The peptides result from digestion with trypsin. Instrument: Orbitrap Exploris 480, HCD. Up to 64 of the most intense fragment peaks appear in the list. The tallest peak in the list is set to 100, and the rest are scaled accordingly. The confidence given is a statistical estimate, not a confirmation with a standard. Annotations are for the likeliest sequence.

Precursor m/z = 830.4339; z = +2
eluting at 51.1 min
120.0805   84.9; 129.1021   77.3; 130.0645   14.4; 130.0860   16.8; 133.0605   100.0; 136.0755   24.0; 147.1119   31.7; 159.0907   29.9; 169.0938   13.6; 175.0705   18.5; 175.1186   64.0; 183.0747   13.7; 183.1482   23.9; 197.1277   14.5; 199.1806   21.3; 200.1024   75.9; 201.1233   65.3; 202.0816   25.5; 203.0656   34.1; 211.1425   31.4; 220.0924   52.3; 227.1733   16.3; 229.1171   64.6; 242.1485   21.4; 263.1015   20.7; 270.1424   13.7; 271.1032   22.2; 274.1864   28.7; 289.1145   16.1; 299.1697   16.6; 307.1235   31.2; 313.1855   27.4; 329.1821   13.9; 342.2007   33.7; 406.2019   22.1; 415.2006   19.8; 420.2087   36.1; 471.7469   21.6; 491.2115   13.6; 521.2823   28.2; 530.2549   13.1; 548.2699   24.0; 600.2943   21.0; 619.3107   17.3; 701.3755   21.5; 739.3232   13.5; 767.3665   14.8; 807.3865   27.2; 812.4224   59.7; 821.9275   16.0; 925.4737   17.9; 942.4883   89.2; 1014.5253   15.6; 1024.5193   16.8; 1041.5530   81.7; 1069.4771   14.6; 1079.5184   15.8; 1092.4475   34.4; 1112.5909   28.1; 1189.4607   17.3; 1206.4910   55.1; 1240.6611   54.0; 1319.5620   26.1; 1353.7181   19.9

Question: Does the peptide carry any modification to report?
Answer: No modification to report.

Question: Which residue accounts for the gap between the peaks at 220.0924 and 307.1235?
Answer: Spacing 87.0311 -> serine (S), residue mass 87.0320.

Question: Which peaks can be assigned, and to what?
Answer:
ion	m/z
y1	133.0605
y2	220.0924
y3	307.1235
y4	420.2087
y5	548.2699
y6	619.3107
b5	600.2943
b7(2+)	415.2006
b8	942.4883
b8(2+)	471.7469
b9	1041.5530
b9(2+)	521.2823
b10	1112.5909
b11	1240.6611
b12	1353.7181
y2-H2O	202.0816
y2-NH3	203.0656
y3-H2O	289.1145
y5-H2O	530.2549
b7-H2O(2+)	406.2019
b8-NH3	925.4737
b9-NH3	1024.5193
parent-NH3(2+)	821.9275
internal-VAQ	299.1697
internal-AQL	313.1855
internal-NLT	329.1821

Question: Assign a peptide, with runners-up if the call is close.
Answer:
#1 KEDNLTQLVAQLSSN - confident